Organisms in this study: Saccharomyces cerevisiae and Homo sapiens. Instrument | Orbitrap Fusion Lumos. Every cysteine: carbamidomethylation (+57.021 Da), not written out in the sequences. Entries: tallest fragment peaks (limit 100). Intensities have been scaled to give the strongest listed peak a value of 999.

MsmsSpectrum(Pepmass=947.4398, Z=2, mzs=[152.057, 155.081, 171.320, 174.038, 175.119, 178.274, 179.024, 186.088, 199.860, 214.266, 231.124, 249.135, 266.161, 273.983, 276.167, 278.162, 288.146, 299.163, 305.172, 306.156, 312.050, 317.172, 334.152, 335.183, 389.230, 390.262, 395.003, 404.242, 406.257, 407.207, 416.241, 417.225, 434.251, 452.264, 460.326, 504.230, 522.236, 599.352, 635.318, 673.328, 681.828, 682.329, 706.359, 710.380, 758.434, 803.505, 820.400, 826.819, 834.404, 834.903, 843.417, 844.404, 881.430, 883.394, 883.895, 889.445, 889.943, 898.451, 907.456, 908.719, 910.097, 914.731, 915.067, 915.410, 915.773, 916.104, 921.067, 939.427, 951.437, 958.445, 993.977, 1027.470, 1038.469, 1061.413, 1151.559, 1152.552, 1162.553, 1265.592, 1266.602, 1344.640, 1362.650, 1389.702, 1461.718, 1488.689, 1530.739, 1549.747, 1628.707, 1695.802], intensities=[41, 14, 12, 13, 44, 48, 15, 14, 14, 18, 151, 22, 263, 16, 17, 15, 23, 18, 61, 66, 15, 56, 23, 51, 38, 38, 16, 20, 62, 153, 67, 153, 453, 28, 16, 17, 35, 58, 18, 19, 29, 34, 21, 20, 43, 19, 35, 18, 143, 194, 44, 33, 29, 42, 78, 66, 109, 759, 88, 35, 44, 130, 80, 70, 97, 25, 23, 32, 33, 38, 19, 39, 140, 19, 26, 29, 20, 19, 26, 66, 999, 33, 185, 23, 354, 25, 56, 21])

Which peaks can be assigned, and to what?
y1 = 175.119, y2 = 276.167, y3 = 407.207, y4 = 522.236, y5 = 635.318, y6 = 706.359, y7 = 820.400, y8 = 951.437, y9 = 1038.469, y10 = 1151.559, y11 = 1265.592, y12 = 1362.650, y12++ = 681.828, y13 = 1461.718, y14 = 1628.707, y15++ = 883.394, b2 = 266.161, y4-H2O = 504.230, y12-H2O = 1344.640, y14-H3PO4 = 1530.739, y15-H3PO4++ = 834.404, b2-NH3 = 249.135, b3-H3PO4 = 335.183, b4-H3PO4 = 434.251, b7-H3PO4 = 758.434, b13-H3PO4 = 1389.702, precursor-H3PO4++ = 898.451, internal NA = 186.088, y12++ iso1 = 682.329, y15-H3PO4++ iso1 = 834.903, y15++ iso1 = 883.895, y10 iso1 = 1152.552, y11 iso1 = 1266.602

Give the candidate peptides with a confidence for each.
KHS(ph)VPNISMNALDMTR [0.99]